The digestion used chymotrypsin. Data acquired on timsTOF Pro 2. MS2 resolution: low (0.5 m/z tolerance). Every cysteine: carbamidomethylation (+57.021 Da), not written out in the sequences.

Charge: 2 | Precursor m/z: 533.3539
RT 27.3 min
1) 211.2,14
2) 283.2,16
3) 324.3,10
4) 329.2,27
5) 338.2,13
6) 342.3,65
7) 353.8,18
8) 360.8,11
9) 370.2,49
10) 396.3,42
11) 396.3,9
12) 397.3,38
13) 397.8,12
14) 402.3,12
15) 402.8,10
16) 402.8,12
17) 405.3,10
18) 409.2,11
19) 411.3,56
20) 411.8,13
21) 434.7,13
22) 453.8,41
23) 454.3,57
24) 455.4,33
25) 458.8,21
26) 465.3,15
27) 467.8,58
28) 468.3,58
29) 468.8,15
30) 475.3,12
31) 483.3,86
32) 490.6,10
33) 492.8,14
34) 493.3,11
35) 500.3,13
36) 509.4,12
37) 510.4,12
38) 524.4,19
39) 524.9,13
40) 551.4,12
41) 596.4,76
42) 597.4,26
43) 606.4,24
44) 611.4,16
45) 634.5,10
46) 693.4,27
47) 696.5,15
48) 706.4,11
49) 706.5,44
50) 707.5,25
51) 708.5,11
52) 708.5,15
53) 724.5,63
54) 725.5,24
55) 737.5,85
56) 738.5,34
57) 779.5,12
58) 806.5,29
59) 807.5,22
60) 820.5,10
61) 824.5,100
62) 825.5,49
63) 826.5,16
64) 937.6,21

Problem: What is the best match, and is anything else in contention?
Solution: KLSPGKLPIL
Conf.: 99%
Runners-up: none in contention

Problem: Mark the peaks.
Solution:
- 324.3: y3-H2O
- 329.2: b3
- 342.3: y3
- 409.2: b4-NH3
- 411.3: b8^2
- 455.4: y4
- 465.3: b5-H2O
- 467.8: b9^2
- 483.3: b5
- 524.4: parent-H2O^2
- 611.4: b6
- 706.5: b7-H2O
- 724.5: b7
- 725.5: b7 iso1
- 737.5: y7
- 738.5: y7 iso1
- 806.5: y8-H2O
- 824.5: y8
- 825.5: y8 iso1
- 937.6: y9

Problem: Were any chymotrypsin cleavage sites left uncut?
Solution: Missed sites: 1, after L2.